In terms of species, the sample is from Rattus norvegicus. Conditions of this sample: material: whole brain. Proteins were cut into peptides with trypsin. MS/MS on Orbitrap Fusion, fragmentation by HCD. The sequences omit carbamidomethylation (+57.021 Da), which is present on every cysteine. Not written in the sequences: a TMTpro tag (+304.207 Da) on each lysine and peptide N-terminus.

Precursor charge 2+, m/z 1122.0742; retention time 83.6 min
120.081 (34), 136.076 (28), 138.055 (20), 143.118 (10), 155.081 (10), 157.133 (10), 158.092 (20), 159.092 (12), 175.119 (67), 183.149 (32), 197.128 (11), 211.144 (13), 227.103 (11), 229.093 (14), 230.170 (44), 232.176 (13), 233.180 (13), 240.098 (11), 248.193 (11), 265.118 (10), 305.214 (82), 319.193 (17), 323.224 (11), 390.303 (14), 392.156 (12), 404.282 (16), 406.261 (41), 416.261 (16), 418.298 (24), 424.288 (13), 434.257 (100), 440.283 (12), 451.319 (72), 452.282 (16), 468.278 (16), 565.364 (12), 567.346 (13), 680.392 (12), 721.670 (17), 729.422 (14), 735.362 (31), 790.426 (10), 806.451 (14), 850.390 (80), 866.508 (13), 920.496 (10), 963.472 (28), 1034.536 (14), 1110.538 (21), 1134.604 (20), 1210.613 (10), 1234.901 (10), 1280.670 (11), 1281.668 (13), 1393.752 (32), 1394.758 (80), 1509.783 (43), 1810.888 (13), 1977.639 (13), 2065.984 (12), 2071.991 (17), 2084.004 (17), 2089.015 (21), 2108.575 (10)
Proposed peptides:
* EWDDLFVNNNYLAAVR [99%]
Molecular formula: C96[13C]7H152N24[15N]2O30 | Error: -0.2 ppm | Backbone bonds with an ion: 10 of 15 | Observed mass: 2242.134 Da | Order not fixed by the main ion series: W2-D3, N10-L12, A13-V15
Explained peaks: 120.081 = immonium F; 136.076 = immonium Y; 158.092 = y1-NH3; 159.092 = immonium W; 175.119 = y1; 305.214 = intact tag; 392.156 = internal NNY; 406.261 = a1; 416.261 = y4; 434.257 = b1; 735.362 = b3; 806.451 = y7; 850.390 = b4; 920.496 = y8; 963.472 = b5; 1034.536 = y9; 1110.538 = b6; 1280.670 = y11; 1281.668 = y11 iso1; 1393.752 = y12